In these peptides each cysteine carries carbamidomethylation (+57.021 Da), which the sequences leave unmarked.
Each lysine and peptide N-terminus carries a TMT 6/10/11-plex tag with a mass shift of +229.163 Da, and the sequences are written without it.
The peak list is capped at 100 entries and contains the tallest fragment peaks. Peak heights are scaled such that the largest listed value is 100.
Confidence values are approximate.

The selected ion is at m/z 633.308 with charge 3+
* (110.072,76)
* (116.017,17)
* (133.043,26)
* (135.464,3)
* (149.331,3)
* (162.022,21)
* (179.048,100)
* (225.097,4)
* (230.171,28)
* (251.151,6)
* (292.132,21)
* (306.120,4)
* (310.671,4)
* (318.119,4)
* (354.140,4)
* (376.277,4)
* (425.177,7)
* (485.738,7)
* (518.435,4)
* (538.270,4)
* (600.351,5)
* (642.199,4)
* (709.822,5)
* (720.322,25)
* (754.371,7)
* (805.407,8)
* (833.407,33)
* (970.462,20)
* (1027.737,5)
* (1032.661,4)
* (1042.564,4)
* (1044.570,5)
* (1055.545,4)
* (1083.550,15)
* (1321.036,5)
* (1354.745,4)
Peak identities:
mz,ion
179.048,y1
292.132,y2
720.322,b4
833.407,b5
970.462,b6
485.738,b6 2+
1083.550,b7
754.371,b11 2+
805.407,a5
225.097,int. HS
251.151,int. IH
354.140,int. HSE
425.177,int. HSEA
110.072,imm(H)
133.043,imm(C(cam))
230.171,intact tag
Peptide: SCENIHLHSEAVLC
Estimated probability: 99%
Modified residues: only the fixed ones
Chemical formula: C76[13C]4H129N22[15N]O26S2
Matched intensity: 78%
Backbone bonds with an ion: 7 of 13
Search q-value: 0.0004
Source protein: Hepatocyte growth factor receptor (MET, P08581)
Neutral mass: 1896.902 Da
Order taken from the database: S1-N4, H8-A11

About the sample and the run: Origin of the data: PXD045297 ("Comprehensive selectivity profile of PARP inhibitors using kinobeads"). The sample analysed here came from Homo sapiens. The sample: material: lysate mix of HEK293, K-562, HepG2 cells and placenta; method: kinobeads pull-down, TMT labelled. The proteins had been digested by trypsin.